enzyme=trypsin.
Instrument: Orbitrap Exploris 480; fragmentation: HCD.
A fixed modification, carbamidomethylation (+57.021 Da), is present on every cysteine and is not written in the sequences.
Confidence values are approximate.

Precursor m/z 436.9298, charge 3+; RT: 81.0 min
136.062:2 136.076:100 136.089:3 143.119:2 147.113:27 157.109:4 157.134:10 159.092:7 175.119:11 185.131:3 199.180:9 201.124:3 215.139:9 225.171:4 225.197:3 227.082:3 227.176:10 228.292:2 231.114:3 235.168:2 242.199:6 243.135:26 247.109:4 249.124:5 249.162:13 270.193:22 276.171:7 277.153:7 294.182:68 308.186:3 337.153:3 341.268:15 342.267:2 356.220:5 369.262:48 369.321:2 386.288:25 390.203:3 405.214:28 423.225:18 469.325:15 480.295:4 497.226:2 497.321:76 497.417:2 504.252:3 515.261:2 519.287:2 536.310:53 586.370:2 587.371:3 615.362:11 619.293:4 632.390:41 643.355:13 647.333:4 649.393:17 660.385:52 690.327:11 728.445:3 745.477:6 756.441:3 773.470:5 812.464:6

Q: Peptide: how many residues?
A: It has 10 residues.

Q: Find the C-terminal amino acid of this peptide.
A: Lysine [K].

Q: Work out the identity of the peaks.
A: Imm-Y = 136.076; y1 = 147.113; internal II-CO = 199.180; internal IE-CO = 215.139; internal II = 227.176; a2 = 242.199; internal IE = 243.135; b4^2 = 249.162; b2 = 270.193; y2-H2O = 276.171; y2-NH3 = 277.153; y2 = 294.182; a3 = 341.268; internal IIE = 356.220; b3 = 369.262; internal IEF = 390.203; y3-H2O = 405.214; y3 = 423.225; a4 = 469.325; b4-NH3 = 480.295; b4 = 497.321; y4-NH3 = 519.287; y4 = 536.310; a5 = 632.390; b5-NH3 = 643.355; y5 = 649.393; b5 = 660.385; a6 = 745.477; b6-NH3 = 756.441; b6 = 773.470; y6 = 812.464

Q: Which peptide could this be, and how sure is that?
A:
1. RIVQYIIEFK: 0.99

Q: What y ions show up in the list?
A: y1, y2, y3, y4, y5 and y6.

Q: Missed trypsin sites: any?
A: 1 altogether: after R1.

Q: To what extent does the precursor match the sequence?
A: The theoretical value, m/z 436.9273, yields a relative error of +5.7 ppm.

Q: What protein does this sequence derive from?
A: Arylphorin (100862800, G9I6Y1), residues 430 to 439; number of other genes with the same peptide: 1.